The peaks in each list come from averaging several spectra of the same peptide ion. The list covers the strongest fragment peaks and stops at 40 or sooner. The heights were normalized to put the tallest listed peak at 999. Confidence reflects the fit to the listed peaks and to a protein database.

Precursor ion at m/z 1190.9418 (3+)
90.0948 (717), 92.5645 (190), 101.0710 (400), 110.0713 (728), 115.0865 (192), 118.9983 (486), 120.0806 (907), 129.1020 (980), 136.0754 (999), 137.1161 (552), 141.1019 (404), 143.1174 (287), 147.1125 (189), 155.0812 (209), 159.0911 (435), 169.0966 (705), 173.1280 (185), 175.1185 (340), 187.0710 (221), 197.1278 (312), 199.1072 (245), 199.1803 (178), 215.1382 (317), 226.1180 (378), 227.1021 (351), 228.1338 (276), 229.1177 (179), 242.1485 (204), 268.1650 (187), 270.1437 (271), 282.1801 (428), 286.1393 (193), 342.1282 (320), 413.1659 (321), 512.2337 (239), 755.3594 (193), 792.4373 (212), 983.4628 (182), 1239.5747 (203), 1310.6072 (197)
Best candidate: DKPEDAVLDVQGIATVTPAIVQAC[+57.0215]TQDKQANFK (0.60); or something else (0.40)
Interpreted peaks: {"101.0710": "imm. Q", "120.0806": "imm. F", "129.1020": "y1-H2O", "147.1125": "y1", "226.1180": "b2-H2O", "227.1021": "b2-NH3", "755.3594": "b7", "983.4628": "b9", "1239.5747": "y10", "1310.6072": "y11"}

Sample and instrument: Derived from Escherichia coli. The peptide ions were fragmented by HCD.